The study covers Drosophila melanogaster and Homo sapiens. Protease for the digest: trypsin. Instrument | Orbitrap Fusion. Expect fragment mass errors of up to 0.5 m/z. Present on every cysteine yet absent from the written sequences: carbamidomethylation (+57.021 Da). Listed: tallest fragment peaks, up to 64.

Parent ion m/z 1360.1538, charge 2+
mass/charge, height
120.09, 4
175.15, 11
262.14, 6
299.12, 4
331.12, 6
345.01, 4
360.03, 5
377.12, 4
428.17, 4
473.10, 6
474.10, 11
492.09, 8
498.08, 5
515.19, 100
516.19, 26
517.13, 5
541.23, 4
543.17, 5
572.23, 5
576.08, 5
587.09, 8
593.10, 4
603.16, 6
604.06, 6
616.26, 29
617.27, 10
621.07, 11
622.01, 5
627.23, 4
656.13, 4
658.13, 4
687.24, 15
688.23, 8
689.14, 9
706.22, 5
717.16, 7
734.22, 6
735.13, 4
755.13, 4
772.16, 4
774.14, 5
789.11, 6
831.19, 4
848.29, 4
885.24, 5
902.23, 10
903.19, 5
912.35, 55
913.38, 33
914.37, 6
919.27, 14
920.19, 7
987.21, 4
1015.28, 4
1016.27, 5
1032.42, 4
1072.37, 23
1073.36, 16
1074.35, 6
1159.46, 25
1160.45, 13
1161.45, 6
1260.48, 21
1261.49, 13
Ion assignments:
* 175.15 = y1
* 331.12 = y3
* 515.19 = y5
* 616.26 = y6
* 687.24 = y7
* 912.35 = y9
* 1072.37 = y10
* 1159.46 = y11
* 1260.48 = y12
* 262.14 = b2
* 377.12 = b3
* 492.09 = b4
* 621.07 = b5
* 734.22 = b6
* 848.29 = b7
* 919.27 = b8
* 1032.42 = b9
* 498.08 = y5-NH3
* 360.03 = b3-NH3
* 474.10 = b4-H2O
* 603.16 = b5-H2O
* 604.06 = b5-NH3
* 717.16 = b6-NH3
* 831.19 = b7-NH3
* 902.23 = b8-NH3
* 1015.28 = b9-NH3
* 593.10 = a5
* 706.22 = a6
* 516.19 = y5 isotope
* 617.27 = y6 isotope
* 622.01 = b5 isotope
* 688.23 = y7 isotope
* 903.19 = b8-NH3 isotope
* 913.38 = y9 isotope
* 920.19 = b8 isotope
* 1073.36 = y10 isotope
* 1160.45 = y11 isotope
* 1261.49 = y12 isotope
Peptide call: FNDDEINALSQLVTSCPQATPSGVR, probability 99%
Mods: only the fixed ones | Molecular formula: C114H183N33O42S | Error: +0.4 ppm | Share of listed intensity explained: 81% | Bond coverage: 17 of 24 | Organism: Drosophila melanogaster | Observed mass: 2718.293 Da